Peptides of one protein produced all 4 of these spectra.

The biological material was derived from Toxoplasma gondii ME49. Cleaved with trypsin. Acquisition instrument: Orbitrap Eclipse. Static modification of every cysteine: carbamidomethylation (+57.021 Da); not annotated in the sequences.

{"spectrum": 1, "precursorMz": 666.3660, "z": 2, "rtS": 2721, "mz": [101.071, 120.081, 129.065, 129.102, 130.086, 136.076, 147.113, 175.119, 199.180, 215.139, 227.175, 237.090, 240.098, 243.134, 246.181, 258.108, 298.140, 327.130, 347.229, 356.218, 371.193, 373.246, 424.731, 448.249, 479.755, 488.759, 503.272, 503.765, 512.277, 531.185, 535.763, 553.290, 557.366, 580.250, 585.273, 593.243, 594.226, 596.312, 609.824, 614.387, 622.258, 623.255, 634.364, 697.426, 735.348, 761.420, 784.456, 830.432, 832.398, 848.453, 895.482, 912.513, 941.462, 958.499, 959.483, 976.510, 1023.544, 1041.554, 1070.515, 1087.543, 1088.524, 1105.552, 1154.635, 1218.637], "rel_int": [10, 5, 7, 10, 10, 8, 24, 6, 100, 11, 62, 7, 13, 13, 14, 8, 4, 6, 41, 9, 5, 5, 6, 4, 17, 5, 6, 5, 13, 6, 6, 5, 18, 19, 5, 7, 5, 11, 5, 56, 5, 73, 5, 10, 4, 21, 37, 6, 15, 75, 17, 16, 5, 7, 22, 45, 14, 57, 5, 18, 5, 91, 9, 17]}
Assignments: 101.071 imm Q; 129.102 y1-H2O; 130.086 y1-NH3; 147.113 y1; 199.180 a2; 215.139 int(IT); 227.175 b2; 240.098 int(EQ-H2O); 243.134 int(LE); 246.181 y2; 258.108 int(EQ); 347.229 y3; 356.218 b3; 371.193 int(LEQ); 424.731 y8++; 479.755 y9-H2O++; 488.759 y9++; 557.366 y5; 609.824 y11++; 614.387 y6; 634.364 prec-CH4SO++; 697.426 y7-CH4SO; 761.420 y7; 784.456 y8-CH4SO; 848.453 y8; 912.513 y9-CH4SO; 958.499 y9-H2O; 959.483 y9-NH3; 976.510 y9; 1041.554 y10-CH4SO; 1087.543 y10-H2O; 1088.524 y10-NH3; 1105.552 y10; 1154.635 y11-CH4SO; 1218.637 y11
Candidate peptides:
#1 ILEQSM(+15.99)GPITVK (very strong)

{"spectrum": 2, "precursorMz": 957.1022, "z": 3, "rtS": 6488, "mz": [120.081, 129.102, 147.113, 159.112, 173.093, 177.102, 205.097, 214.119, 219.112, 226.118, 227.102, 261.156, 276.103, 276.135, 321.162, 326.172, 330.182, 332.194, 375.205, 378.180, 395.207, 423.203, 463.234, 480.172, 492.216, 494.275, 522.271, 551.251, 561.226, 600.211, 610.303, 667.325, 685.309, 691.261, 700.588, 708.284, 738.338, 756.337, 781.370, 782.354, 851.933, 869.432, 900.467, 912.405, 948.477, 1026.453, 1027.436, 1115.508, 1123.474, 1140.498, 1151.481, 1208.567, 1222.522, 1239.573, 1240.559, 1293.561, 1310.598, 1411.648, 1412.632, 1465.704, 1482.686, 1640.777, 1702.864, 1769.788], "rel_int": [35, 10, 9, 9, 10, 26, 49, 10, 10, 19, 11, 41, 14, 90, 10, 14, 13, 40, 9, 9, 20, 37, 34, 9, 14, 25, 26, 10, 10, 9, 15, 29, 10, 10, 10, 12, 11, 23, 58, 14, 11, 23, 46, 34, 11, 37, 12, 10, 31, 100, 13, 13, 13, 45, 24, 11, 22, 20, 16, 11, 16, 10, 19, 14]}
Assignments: 120.081 imm F; 129.102 y1-H2O; 147.113 y1; 173.093 int(AT); 177.102 a2; 205.097 b2; 214.119 int(NV); 219.112 int(FA); 261.156 y3; 276.135 b3; 332.194 y4; 395.207 a4; 423.203 b4; 463.234 y5; 480.172 int(SYDN); 494.275 a5; 522.271 b5; 610.303 y6; 667.325 y7; 781.370 y8; 912.405 y9; 1026.453 y10; 1123.474 y11-NH3; 1140.498 y11; 1239.573 y12; 1293.561 y13-NH3; 1310.598 y13; 1411.648 y14; 1482.686 y15; 1769.788 y18
Candidate peptides:
#1 GFAFVSYDNVESAATAVNNMNGFMAGGK (very strong)

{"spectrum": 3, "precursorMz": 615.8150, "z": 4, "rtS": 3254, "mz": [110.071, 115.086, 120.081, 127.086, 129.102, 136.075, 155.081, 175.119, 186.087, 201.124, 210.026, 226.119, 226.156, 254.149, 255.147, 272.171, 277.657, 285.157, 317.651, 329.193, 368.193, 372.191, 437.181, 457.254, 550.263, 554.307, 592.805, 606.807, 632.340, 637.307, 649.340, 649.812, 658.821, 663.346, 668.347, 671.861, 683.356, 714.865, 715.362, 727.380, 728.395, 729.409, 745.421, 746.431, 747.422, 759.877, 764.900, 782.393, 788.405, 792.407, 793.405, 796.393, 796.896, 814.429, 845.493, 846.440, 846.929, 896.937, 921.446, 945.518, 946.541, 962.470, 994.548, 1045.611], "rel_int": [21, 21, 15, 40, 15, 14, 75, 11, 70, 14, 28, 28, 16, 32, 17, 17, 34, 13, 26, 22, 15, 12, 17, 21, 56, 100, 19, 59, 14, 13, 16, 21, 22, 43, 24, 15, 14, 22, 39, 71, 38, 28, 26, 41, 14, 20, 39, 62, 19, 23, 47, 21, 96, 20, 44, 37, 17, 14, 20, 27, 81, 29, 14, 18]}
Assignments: 110.071 imm H; 136.075 imm Y; 175.119 y1; 255.147 y2-NH3; 272.171 y2; 277.657 y5++; 329.193 y3; 457.254 y4; 550.263 b9++; 554.307 y5; 606.807 b10++; 663.346 b11++; 668.347 y6; 727.380 b12++; 782.393 y7; 896.937 b15++; 962.470 b8
Candidate peptides:
#1 KGEEQYVQHLLQPQNNPQGPR (very strong)

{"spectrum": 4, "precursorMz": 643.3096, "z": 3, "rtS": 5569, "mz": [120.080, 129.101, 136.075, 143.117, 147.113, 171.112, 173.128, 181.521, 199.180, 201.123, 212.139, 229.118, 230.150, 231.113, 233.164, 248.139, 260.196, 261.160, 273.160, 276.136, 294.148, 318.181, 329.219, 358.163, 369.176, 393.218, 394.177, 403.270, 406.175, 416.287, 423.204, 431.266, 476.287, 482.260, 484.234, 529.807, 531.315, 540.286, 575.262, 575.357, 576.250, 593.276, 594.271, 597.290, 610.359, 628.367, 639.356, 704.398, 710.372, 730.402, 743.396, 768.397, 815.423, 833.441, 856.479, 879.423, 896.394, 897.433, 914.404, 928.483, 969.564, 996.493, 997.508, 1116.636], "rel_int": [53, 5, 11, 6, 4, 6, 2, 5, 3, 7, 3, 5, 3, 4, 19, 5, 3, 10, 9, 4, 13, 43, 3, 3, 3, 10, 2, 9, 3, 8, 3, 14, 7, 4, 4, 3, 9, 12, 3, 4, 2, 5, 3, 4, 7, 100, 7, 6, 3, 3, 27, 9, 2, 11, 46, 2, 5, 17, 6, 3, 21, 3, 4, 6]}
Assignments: 120.080 imm F; 129.101 y1-H2O; 136.075 imm Y; 147.113 y1; 230.150 y2-CH4SO; 248.139 a2; 276.136 b2; 294.148 y2; 329.219 y3-CH4SO; 358.163 int(VEE); 393.218 y3; 394.177 int(FVM(+15.99)); 406.175 b3-NH3; 423.204 b3; 476.287 y4-CH4SO; 540.286 y4; 575.357 y5-CH4SO; 593.276 b5-H2O; 639.356 y5; 704.398 y6-CH4SO; 768.397 y6; 833.441 y7-CH4SO; 879.423 y7-H2O; 897.433 y7; 914.404 b8-H2O
Candidate peptides:
#1 QFFSTYGTVEEVFVM(+15.99)K (very strong)

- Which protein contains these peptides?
  RNA recognition motif-containing protein (TGME49_321500, S8FBK6).

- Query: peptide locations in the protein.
  ILEQSMGPITVK (103-114), QFFSTYGTVEEVFVMK (155-170), GFAFVSYDNVESAATAVNNMNGFMAGGK (387-414), KGEEQYVQHLLQPQNNPQGPR (422-442).

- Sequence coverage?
  Out of 475 residues, 77; that is 16%.